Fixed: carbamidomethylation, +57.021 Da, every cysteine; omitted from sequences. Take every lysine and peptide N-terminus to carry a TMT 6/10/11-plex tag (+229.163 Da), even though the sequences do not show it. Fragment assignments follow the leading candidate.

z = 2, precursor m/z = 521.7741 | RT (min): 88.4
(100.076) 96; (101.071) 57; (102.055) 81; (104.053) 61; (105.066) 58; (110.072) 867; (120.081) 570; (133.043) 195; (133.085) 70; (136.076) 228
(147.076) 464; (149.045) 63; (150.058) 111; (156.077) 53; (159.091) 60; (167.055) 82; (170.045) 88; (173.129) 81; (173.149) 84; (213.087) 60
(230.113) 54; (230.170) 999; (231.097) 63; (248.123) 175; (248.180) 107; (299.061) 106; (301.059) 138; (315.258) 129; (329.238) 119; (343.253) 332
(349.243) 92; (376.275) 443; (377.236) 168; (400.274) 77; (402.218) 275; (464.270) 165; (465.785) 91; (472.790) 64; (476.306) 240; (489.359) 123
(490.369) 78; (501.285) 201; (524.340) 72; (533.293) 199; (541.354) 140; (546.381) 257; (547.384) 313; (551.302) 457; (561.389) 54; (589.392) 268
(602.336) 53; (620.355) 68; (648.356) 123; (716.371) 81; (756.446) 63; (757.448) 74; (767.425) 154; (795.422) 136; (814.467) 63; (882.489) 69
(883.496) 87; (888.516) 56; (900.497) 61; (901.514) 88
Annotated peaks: {"147.08": "y1", "248.12": "y2", "377.24": "b1", "464.27": "b2", "551.30": "b3", "648.36": "b4", "795.42": "b5", "230.11": "y2-18", "231.10": "y2-17", "533.29": "b3-18", "349.24": "a1", "767.43": "a5", "101.07": "imm. Q", "120.08": "imm. F", "230.17": "intact tag"}
Proposed sequence: FSSPFTQ (prob. 0.99)
Formula: C46[13C]4H72N9[15N]O14 | Precursor error: +0.2 ppm | Intensity explained: 37% | Backbone bonds with an ion: 6 of 6 | Taxon: Equus caballus | Observed mass: 1041.534 Da | Peptide ends: one end was not made by the enzyme | Order taken from the database: none

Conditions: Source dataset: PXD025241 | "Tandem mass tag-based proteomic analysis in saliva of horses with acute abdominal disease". Origin (species): Equus caballus. Sample details: material: saliva; mixed conditions: acute abdominal disease and healthy horses with pooled internal standard. The protein sample was treated with trypsin for digestion. The mass spectrometer was Q Exactive Plus.